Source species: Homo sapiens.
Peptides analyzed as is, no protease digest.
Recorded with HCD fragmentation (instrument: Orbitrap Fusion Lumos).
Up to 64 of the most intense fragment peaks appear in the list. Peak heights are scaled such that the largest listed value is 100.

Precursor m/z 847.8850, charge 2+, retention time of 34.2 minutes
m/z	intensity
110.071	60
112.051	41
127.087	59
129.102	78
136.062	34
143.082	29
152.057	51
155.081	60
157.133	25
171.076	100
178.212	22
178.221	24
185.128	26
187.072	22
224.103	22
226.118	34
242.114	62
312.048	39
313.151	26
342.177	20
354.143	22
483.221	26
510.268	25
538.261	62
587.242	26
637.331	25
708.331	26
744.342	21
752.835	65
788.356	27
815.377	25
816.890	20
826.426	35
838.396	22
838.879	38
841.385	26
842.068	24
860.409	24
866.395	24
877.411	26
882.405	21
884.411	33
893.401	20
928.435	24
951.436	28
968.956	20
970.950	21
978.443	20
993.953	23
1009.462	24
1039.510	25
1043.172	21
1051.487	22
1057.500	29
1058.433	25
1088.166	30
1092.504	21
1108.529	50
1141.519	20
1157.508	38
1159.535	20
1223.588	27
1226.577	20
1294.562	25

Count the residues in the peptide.
The peptide has 17 residues.

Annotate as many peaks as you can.
587.242 (y(6)) | 1058.433 (y(11)) | 1157.508 (y(12) +V) | 1294.562 (y(13) +H) | 185.128 (b(2) +AI) | 538.261 (b(5) +SEH) | 637.331 (b(6) +V) | 1009.462 (b(10)) | 1108.529 (b(11) +V) | 752.835 (b(15)^2+) | 788.356 (b(16)^2+ +A) | 157.133 (a(2)) | 510.268 (a(5)) | 838.879 (p-H2O^2+) | 354.143 (internal SEH) | 110.071 (immonium H)

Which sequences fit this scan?
AISEHVEDAGVHSGDAT - high, 99%

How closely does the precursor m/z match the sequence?
+0.6 ppm, based on a calculated m/z of 847.8845.

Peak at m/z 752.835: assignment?
The m/z 752.835 peak is b(15)^2+, meaning the first 15 residues (AISEHVEDAGVHSGD), charge 2+.

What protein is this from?
Carbamoyl-phosphate synthase [ammonia], mitochondrial (CPS1, P31327), residues 1191 to 1207.